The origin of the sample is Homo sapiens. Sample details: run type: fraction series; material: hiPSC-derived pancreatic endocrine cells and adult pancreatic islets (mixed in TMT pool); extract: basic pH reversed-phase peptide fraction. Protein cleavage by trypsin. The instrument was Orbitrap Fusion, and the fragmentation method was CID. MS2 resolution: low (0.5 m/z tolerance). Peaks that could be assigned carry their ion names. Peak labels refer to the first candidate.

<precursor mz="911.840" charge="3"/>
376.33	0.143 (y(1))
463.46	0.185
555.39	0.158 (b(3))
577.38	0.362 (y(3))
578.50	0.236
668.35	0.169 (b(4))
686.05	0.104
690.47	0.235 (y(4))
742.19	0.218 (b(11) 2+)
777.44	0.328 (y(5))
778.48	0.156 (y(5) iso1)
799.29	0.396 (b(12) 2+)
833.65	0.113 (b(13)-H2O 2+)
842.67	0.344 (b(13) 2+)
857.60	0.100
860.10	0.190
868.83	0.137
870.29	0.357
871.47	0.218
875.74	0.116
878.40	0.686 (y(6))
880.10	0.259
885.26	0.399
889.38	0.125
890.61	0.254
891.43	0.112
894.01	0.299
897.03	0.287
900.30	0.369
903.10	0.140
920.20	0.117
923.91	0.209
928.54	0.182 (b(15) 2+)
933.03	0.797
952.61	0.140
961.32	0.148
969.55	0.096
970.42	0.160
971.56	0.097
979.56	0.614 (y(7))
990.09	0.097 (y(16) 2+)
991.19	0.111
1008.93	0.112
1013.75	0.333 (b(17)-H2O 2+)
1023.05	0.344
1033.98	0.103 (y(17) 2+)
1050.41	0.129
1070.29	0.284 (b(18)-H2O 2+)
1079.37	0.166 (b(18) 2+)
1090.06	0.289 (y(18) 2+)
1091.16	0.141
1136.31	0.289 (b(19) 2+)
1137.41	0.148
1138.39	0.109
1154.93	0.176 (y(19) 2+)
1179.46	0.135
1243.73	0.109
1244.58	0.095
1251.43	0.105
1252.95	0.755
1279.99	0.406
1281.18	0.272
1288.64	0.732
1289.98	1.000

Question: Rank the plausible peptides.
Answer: {"(tmt)-PVELSDRETLLNSATTSLNSK(tmt)": "secure"}